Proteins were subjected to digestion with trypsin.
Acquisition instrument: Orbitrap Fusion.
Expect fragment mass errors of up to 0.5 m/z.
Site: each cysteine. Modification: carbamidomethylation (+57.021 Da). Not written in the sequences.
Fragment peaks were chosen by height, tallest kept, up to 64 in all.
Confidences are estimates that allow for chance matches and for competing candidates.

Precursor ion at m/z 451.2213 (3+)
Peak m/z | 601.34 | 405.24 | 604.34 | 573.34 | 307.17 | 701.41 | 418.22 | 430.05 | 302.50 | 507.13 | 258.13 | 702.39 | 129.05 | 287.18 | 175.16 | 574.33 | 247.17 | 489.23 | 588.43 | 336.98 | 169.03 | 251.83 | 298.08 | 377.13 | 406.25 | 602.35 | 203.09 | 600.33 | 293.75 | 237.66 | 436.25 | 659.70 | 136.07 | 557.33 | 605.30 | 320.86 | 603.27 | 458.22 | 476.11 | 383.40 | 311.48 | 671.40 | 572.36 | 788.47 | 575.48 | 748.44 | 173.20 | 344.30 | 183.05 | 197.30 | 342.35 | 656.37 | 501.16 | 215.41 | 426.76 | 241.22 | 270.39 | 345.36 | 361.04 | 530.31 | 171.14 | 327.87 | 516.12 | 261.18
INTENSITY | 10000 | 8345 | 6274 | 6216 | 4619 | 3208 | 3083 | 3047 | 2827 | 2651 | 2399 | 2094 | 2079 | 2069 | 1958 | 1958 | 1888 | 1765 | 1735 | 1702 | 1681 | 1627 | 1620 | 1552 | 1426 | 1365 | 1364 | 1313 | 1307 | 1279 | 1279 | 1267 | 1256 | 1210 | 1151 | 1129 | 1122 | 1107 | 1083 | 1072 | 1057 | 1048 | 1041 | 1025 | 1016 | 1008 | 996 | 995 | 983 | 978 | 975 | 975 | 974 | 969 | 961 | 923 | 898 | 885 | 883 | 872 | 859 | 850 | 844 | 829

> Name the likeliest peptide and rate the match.
1. TRFPVM[+15.9949]PAECK (secure)

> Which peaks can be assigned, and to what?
[(601.34, "b5"), (405.24, "b3"), (604.34, "y5"), (307.17, "y2"), (258.13, "b2"), (489.23, "y4-H2O"), (251.83, "b4++"), (406.25, "b3 13C"), (602.35, "b5 13C"), (203.09, "b3++"), (436.25, "y3"), (605.30, "y5 13C"), (748.44, "b6")]

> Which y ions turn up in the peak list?
y2, y3 and y5.